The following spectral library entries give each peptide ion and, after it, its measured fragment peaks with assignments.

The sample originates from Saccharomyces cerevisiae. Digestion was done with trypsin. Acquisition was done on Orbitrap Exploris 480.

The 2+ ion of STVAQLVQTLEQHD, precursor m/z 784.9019
107.719 = 16
110.072 = 19 H immonium
117.070 = 19
120.081 = 33
120.212 = 20
129.102 = 37
131.086 = 28
133.086 = 62
147.114 = 20
159.091 = 18
171.077 = 27 b2-H2O
171.114 = 21 internal VA
173.129 = 22 internal TV-CO
189.088 = 34 b2
200.103 = 34 internal AQ
201.124 = 27 internal TV
270.145 = 90 b3-H2O
271.104 = 46 y2
288.157 = 42 b3
299.172 = 24 internal VAQ
313.186 = 39 internal AQL
316.150 = 49
359.194 = 46 b4
382.138 = 38 y3-NH3
472.254 = 18
516.311 = 23
528.207 = 22 y4
582.331 = 22 b6-H2O
641.290 = 28 y5
742.339 = 57 y6
852.384 = 34 y7-H2O
853.377 = 66 y7-NH3
870.406 = 33 y7
969.457 = 100 y8
993.508 = 20
1082.546 = 66 y9
1193.568 = 30 y10-NH3
1210.618 = 22 y10
1281.640 = 35 y11
Reliability: high, 99%